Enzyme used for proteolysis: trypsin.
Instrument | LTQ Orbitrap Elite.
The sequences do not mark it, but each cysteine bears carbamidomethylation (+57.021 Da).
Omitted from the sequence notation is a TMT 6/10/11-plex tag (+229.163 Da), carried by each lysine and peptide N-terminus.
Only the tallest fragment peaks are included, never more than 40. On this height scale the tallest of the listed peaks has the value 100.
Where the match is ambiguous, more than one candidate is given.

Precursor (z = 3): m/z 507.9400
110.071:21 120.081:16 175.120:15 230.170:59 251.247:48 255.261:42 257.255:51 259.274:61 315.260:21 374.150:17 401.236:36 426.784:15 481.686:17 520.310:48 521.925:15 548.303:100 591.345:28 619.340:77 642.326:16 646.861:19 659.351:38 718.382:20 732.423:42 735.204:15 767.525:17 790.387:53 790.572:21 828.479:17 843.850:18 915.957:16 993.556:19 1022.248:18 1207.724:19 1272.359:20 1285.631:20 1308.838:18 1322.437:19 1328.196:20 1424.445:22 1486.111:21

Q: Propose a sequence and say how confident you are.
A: GGGFALMQNIER (99%)

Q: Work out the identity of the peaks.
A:
m/z 120.081: Imm-F
m/z 175.120: y1+
m/z 230.170: intact tag
m/z 374.150: int(MQN)
m/z 401.236: b3+
m/z 520.310: a4+
m/z 548.303: b4+
m/z 591.345: a5+
m/z 619.340: b5+
m/z 642.326: y5-NH3+
m/z 659.351: y5+
m/z 732.423: b6+
m/z 790.387: y6+

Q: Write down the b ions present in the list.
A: b3, b4, b5 and b6.